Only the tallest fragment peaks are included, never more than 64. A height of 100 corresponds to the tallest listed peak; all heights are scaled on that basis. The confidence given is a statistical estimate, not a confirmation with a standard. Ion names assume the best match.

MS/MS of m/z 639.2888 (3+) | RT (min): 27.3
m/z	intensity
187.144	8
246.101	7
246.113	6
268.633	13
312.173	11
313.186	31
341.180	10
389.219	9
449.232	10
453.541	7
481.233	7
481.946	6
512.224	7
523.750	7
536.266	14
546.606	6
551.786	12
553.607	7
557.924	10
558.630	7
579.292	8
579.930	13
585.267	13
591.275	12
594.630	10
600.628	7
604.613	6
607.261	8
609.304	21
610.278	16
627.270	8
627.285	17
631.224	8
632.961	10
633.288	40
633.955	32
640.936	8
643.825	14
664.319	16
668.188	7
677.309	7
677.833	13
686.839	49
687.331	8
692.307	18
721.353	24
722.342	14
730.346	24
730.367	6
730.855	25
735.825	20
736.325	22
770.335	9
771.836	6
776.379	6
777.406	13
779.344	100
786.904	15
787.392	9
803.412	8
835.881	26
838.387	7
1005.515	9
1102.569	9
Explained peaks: y(4)++ at 268.63, y(2)+ at 312.17, b(4)-H2O+ at 341.18, y(3)+ at 449.23, y(4)+ at 536.27, y(9)++ at 551.79, y(15)+++ at 591.28, y(16)+++ at 610.28, prec-H2O+++ at 633.29, y(5)+ at 664.32, y(12)-H3PO4++ at 686.84, y(11)++ at 692.31, y(13)-H3PO4++ at 730.35, y(12)++ at 735.83, y(12)++ 13C at 736.33, y(13)-H2O++ at 770.34, y(6)+ at 777.41, y(13)++ at 779.34, y(14)-H3PO4++ at 786.90, y(14)++ at 835.88, y(8)+ at 1005.52, y(9)+ at 1102.57
Best hit: SGTLSSS(ph)NPDLLQSHHR
Est. probability: 95%
Theoretical neutral mass: 1914.8585 Da
Mass error: -7.3 ppm
Matched intensity: 51%
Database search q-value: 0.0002
Protein's organism: Homo sapiens
Precursor neutral mass: 1914.845 Da
Residues whose order the peaks leave open: S7-N8, D10-L11, H16-R17

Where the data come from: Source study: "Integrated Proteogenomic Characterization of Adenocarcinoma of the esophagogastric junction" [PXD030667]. The sample was sourced from Homo sapiens. Protease for the digest: trypsin. Run on autoflex.